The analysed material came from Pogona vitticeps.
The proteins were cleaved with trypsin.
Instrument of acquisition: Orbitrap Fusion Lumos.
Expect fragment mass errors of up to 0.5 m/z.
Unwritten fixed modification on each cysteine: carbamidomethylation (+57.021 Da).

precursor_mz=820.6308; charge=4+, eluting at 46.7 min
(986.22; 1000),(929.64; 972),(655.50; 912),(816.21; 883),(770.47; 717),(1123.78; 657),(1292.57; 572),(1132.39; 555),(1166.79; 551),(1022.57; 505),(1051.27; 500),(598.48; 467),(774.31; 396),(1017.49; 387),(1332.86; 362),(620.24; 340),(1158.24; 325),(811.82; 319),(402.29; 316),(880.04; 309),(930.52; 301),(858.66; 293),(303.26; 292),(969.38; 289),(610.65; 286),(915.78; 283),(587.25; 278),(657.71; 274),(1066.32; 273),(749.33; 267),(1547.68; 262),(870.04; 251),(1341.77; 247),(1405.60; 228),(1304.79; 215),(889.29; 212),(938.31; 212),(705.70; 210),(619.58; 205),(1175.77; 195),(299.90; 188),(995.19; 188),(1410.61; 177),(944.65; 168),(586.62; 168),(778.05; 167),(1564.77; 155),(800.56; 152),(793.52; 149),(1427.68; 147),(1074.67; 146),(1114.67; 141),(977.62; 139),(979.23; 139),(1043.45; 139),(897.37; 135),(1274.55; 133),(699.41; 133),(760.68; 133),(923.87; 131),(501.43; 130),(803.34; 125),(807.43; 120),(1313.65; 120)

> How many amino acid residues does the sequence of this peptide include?
Residue count: 29.

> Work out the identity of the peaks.
303.26 [y(3)+ +GAR] | 402.29 [y(4)+ +V] | 501.43 [y(5)+ +V] | 598.48 [y(6)+ +P] | 299.90 [y(6)++] | 655.50 [y(7)+ +G] | 770.47 [y(8)+ +D] | 930.52 [y(9)+ +C] | 1017.49 [y(10)+ +S] | 1292.57 [y(12)+ +CD] | 1405.60 [y(13)+ +I] | 858.66 [y(16)++ +PNV] | 897.37 [y(24)+++] | 1022.57 [y(27)+++ +CSQ] | 1051.27 [y(28)+++ +S] | 1427.68 [b(12)+] | 1564.77 [b(13)+ +H] | 938.31 [b(16)++ +PNV] | 1074.67 [b(18)++ +IC] | 1175.77 [b(20)++ +DS] | 1341.77 [b(23)++ +CDG] | 1274.55 [y(12)-H2O+] | 1410.61 [b(12)-NH3+] | 1547.68 [b(13)-NH3+] | 1166.79 [b(20)-H2O++] | 1332.86 [b(23)-H2O++] | 1132.39 [b(19)++ or y(11)+] | 816.21 [precursor-H2O++++]

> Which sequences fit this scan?
#1 QSCSQERPQNLVHPNVICDSCDGPVVGAR - 99%

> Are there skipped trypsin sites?
The peptide contains none.

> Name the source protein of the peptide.
Sequestosome-1 isoform X1 (SQSTM1, A0A6J0SQ06), residues 106 to 134.

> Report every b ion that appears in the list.
b12, b13, b16, b18, b20 and b23.